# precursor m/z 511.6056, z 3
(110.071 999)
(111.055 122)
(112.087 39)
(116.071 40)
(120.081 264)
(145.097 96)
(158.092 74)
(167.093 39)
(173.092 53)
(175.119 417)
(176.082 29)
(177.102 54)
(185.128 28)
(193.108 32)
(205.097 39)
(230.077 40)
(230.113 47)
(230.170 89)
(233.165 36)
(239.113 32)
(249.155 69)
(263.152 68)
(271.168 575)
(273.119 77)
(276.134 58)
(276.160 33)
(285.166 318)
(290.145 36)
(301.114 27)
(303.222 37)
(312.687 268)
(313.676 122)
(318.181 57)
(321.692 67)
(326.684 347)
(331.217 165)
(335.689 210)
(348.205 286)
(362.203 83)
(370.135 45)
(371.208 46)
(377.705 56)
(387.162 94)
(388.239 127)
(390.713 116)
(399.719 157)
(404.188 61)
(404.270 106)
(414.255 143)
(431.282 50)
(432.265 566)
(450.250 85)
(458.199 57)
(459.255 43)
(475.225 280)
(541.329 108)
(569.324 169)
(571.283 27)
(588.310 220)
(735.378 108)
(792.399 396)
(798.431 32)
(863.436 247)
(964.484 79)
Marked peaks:
| m/z | ion |
|---|---|
| 110.071 | immonium H |
| 112.087 | immonium R-NH3 |
| 120.081 | immonium F |
| 145.097 | internal-TA-CO |
| 158.092 | y1-NH3 |
| 173.092 | internal-TA |
| 175.119 | y1 |
| 177.102 | internal-GF-CO |
| 185.128 | internal-LA |
| 205.097 | internal-GF |
| 230.077 | internal-ND |
| 230.113 | internal-TAG |
| 230.170 | intact tag |
| 239.113 | internal-TH |
| 273.119 | y2-NH3 |
| 276.134 | internal-AGF |
| 276.160 | b3-H2O^2 |
| 285.166 | b3^2 |
| 290.145 | y2 |
| 301.114 | internal-AND |
| 303.222 | a1 |
| 318.181 | internal-GFL |
| 326.684 | b4-H2O^2 |
| 331.217 | b1 |
| 335.689 | b4^2 |
| 362.203 | b5-H2O^2 |
| 371.208 | b5^2 |
| 387.162 | y3-NH3 |
| 390.713 | b6-H2O^2 |
| 399.719 | b6^2 |
| 404.188 | y3 |
| 404.270 | a2 |
| 414.255 | b2-H2O |
| 432.265 | b2 |
| 458.199 | y4-NH3 |
| 475.225 | y4 |
| 541.329 | a3 |
| 569.324 | b3 |
| 571.283 | y5-NH3 |
| 588.310 | y5 |
| 735.378 | y6 |
| 792.399 | y7 |
| 798.431 | b6 |
| 863.436 | y8 |
| 964.484 | y9 |
Ranking:
1. [TMT6plex]-TTHTAGFLANDR (very strong)
Mods: a TMT 6/10/11-plex tag on the N-terminus
Calculated monoisotopic mass: 1531.7946 Da
Mass error: +0.2 ppm
Matched intensity: 76%
Bond coverage: 11 of 11
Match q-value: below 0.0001
Stretches of unproven order: none

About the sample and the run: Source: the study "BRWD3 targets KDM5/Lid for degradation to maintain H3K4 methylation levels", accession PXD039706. This sample is of Drosophila melanogaster origin. Sample conditions: material: embryos; time: 18-24 h after egg laying; extract: anti-HA immunoprecipitation; mixed conditions: BRWD3-HA IP and Oregon-R control IP, 3 replicates each. The peptides result from digestion with trypsin. Spectra were recorded on Orbitrap Fusion using HCD fragmentation.